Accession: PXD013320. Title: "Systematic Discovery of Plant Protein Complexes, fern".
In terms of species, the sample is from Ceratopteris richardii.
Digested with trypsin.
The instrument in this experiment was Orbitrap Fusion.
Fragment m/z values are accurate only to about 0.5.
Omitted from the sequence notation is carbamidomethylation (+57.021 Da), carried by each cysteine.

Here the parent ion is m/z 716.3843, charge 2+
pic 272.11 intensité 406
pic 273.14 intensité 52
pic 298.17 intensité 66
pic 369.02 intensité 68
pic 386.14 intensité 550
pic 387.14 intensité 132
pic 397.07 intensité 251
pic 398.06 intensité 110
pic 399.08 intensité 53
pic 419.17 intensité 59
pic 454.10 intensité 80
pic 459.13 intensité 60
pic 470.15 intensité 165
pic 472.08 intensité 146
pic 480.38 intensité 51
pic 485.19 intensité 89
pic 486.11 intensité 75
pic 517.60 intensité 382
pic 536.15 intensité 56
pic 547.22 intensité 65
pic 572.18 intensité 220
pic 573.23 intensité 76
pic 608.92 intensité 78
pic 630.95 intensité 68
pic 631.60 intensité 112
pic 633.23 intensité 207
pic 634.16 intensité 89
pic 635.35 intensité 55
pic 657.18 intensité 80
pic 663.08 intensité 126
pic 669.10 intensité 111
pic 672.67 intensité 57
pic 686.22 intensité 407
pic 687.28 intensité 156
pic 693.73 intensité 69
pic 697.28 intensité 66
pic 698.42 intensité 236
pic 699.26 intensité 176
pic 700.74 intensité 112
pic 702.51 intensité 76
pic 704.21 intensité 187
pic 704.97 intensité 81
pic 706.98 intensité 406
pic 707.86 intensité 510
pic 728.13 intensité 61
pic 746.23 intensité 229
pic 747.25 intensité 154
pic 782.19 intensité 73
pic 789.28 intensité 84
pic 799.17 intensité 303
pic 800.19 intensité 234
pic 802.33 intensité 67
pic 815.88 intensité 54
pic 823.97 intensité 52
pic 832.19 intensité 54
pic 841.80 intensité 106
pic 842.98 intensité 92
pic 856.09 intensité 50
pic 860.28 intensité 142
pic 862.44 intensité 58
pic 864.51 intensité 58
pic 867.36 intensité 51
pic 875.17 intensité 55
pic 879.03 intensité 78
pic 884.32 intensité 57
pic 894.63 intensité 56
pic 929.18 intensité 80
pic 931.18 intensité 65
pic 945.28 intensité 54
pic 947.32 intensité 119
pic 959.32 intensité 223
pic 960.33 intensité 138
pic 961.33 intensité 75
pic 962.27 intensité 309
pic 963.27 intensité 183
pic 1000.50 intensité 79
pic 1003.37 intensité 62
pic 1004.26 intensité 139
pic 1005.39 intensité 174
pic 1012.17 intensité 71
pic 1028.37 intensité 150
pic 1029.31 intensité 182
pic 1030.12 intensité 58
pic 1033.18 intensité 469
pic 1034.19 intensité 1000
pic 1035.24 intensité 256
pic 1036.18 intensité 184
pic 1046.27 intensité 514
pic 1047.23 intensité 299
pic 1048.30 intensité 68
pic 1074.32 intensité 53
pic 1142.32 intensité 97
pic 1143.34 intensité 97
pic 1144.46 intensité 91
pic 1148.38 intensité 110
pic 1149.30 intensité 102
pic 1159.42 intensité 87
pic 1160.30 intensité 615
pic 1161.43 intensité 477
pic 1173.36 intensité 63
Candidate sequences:
  GLLDAYLNSVNPR | secure, 99%
Modifications: none | Calculated monoisotopic mass: 1430.7518 Da | Precursor error: +1.6 ppm | Intensity explained: 51% | Backbone bonds with an ion: 9 of 12 | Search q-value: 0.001
Fragment matches:
272.11	y2
369.02	y3-17
386.14	y3
387.14	y3 isotope
470.15	b5
485.19	y4
517.60	y9^2+
572.18	y5
573.23	y5 isotope
633.23	b6
634.16	b6 isotope
686.22	y6
687.28	y6 isotope
706.98	p-18^2+
728.13	b7-18
746.23	b7
782.19	y7-17
799.17	y7
860.28	b8
929.18	b9-18
945.28	y8-17
947.32	b9
962.27	y8
963.27	y8 isotope
1028.37	b10-18
1029.31	b10-17
1030.12	b10-17 isotope
1033.18	y9
1046.27	b10
1047.23	b10 isotope
1142.32	b11-18
1143.34	b11-17
1148.38	y10
1160.30	b11
1161.43	b11 isotope